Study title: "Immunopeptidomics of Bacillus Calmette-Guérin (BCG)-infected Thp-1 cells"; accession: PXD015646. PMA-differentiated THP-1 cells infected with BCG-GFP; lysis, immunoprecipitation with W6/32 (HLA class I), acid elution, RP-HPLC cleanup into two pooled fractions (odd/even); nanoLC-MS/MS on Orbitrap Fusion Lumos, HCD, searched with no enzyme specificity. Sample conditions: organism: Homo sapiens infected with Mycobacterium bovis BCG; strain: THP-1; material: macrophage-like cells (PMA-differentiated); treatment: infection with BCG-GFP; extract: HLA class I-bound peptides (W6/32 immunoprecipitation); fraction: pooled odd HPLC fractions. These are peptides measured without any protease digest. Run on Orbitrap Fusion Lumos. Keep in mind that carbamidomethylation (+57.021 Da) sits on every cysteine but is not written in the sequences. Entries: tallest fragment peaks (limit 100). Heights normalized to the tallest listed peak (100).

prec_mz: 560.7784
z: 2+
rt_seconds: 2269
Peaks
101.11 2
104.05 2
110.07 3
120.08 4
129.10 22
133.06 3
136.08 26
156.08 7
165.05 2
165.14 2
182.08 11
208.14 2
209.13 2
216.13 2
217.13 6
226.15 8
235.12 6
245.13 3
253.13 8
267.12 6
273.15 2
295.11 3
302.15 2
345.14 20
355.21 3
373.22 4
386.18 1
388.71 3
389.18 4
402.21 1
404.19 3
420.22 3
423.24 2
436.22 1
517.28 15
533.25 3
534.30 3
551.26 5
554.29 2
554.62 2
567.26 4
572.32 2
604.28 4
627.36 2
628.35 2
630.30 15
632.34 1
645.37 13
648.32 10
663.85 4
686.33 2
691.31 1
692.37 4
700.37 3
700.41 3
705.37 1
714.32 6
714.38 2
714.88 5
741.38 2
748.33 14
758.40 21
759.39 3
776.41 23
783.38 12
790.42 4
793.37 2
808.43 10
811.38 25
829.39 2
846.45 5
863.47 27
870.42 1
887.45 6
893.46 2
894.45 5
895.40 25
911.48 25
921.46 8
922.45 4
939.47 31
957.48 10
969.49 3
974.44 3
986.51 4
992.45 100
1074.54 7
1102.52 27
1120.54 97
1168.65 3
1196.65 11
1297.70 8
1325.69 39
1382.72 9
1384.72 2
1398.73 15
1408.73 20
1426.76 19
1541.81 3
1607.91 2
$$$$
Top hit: KPFGSKMYY
Certainty: very high, 99%
Next best: nothing close
PTMs: none
Calculated monoisotopic mass: 1119.5423 Da
Error: -0.0 ppm
Explained intensity: 53%
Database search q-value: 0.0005
Neutral mass: 1119.542 Da
Peak annotations: a1 (101.11); imm(M) (104.05); imm(F) (120.08); imm(Y) (136.08); y1 (182.08); b2-H2O (208.14); b2-NH3 (209.13); b2 (226.15); int. GSK (273.15); int. PFG (302.15); y2 (345.14); b3-H2O (355.21); b3 (373.22); b7^2+ (388.71); int. PFGS (389.18); int. GSKM (404.19); int. FGSK (420.22); b5 (517.28); y4 (604.28); b6-H2O (627.36); b6-NH3 (628.35); b6 (645.37); int. PFGSKM (648.32); y5 (691.31); y6 (748.33); b7-H2O (758.40); b7 (776.41); y7 (895.40); a8 (911.48); b8-H2O (921.46); b8-NH3 (922.45); b8 (939.47); y8-H2O (974.44); y8 (992.45); p (1120.54)